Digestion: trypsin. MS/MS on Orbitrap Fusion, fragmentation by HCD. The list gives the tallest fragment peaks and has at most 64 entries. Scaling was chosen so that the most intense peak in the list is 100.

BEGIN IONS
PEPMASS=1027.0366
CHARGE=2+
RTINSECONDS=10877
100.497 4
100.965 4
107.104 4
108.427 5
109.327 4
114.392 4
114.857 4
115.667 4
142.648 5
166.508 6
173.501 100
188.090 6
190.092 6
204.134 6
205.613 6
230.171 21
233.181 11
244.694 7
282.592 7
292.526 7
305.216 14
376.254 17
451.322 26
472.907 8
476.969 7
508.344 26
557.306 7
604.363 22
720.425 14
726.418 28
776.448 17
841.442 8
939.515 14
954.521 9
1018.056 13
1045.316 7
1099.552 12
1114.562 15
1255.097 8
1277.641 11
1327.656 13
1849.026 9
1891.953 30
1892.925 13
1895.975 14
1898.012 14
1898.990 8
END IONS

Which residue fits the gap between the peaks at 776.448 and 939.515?
Peak-to-peak difference 163.067; matches tyrosine (Y), residue mass 163.063.

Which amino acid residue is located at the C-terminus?
That is lysine (K).

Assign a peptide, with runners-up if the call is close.
(+304.21)-GLETAYC(+57.02)IDSMGK(+304.21)
Estimated confidence: 0.99
Could also be: none found

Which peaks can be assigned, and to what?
{"305.216": "cleaved tag", "451.322": "y1", "508.344": "y2", "604.363": "b3", "726.418": "y4", "776.448": "b5", "841.442": "y5", "939.515": "b6", "954.521": "y6", "1099.552": "b7", "1114.562": "y7", "1277.641": "y8", "1327.656": "b9"}

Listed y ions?
y1, y2, y4, y5, y6, y7 and y8.

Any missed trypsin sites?
No.